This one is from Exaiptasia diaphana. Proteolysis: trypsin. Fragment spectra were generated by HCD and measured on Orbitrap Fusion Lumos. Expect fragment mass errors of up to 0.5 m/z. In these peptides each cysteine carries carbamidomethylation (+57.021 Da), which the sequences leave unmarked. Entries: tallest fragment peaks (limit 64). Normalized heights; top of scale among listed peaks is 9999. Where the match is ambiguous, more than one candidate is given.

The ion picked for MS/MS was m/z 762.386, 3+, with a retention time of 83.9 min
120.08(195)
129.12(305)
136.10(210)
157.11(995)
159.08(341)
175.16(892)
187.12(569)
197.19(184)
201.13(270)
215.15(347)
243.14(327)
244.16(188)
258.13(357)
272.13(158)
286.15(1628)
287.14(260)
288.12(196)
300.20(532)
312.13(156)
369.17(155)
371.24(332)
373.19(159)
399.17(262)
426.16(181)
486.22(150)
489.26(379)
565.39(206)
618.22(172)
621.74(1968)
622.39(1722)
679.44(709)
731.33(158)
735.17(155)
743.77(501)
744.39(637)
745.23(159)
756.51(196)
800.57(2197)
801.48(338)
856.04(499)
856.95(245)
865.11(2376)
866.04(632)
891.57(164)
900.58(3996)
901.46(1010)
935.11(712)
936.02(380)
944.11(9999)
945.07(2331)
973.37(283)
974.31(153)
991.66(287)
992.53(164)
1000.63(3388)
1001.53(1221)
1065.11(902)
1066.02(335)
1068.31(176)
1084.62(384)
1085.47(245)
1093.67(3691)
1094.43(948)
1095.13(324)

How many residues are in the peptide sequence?
20 residues long.

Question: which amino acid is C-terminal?
Arginine, i.e. R.

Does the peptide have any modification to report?
No modification to report.

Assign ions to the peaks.
175.16: y1 +R
489.26: y4 +QAD
973.37: y8
565.39: y9++ +R
621.74: y10++ +L
679.44: y11++ +D
743.77: y12++ +E
800.57: y13++ +L
865.11: y14++ +E
900.58: y15++ +A
944.11: y16++ +S
1000.63: y17++ +L
1065.11: y18++ +E
1093.67: y19++ +G
157.11: b2 +VG
286.15: b3 +E
399.17: b4 +L
856.04: y14-H2O++
935.11: y16-H2O++
991.66: y17-H2O++
1084.62: y19-H2O++
129.12: a2
258.13: a3
371.24: a4
974.31: y8 isotope

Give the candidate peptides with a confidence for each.
VGELSAELEDLRNQLEQADR
How sure: confident